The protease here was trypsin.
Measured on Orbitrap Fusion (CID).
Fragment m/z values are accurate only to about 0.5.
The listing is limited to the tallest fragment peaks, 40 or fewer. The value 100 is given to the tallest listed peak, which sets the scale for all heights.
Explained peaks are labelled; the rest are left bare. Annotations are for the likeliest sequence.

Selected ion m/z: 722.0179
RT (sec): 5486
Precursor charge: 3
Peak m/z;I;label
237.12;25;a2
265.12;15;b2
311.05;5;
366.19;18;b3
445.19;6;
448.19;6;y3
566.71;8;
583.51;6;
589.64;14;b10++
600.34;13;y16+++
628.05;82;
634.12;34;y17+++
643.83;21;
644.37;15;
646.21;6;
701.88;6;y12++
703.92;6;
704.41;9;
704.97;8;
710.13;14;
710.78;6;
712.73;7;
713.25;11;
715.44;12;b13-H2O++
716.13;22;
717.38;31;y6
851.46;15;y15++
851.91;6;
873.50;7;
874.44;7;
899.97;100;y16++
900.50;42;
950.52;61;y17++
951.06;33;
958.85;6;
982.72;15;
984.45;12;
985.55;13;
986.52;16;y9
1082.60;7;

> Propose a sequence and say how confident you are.
TYTPGELIFRPGDPGDC(cam)LR (99%)

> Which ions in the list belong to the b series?
b2, b3 and b10.

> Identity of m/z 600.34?
m/z 600.34 is y16+++: the last 16 residues (PGELIFRPGDPGDCLR), charge 3+.